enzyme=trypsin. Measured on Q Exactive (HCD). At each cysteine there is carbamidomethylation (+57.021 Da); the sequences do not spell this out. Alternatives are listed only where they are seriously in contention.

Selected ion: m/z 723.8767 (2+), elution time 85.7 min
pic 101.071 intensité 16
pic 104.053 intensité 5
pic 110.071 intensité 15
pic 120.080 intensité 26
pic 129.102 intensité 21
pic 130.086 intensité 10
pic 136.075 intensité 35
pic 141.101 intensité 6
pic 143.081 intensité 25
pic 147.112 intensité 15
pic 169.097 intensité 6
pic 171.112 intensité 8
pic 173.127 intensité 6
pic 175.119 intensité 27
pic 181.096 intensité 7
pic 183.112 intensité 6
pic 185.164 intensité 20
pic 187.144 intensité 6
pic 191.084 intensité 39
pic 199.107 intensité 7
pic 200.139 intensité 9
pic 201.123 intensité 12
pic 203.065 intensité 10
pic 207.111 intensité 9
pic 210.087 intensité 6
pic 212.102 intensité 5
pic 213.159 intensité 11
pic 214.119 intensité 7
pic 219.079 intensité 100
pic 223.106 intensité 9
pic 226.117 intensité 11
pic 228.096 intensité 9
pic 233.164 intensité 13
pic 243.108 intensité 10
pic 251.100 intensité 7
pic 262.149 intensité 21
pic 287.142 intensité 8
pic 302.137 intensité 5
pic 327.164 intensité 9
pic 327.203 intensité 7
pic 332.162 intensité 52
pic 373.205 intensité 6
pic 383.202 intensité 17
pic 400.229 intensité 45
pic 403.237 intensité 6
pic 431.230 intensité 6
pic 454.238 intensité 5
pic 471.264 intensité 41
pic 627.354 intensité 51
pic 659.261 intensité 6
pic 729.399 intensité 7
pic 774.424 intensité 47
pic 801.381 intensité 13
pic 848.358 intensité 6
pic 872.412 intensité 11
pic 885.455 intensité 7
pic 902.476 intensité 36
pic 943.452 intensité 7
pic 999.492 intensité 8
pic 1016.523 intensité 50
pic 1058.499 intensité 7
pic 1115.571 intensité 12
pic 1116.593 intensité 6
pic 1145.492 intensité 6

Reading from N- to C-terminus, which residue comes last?
Arginine (R).

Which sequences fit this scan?
SMLVNQFGVAPQR
Conf.: 99%

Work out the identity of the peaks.
y1: 175.119
y3: 400.229
y4: 471.264
y6: 627.354
y7: 774.424
y8: 902.476
y9: 1016.523
b2: 219.079
b3: 332.162
b4: 431.230
y3-NH3: 383.202
y4-NH3: 454.238
y8-NH3: 885.455
y9-NH3: 999.492
a2: 191.084
a4: 403.237
int AP-CO: 141.101
int AP: 169.097
int VA: 171.112
int LV-CO: 185.164
int LV: 213.159
int VN: 214.119
int PQ: 226.117
int NQ: 243.108
int LVN: 327.203
immonium Q: 101.071
immonium M: 104.053
immonium F: 120.080

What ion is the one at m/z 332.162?
mz=332.162; ion=b3; description=the first 3 residues (SML), charge 1+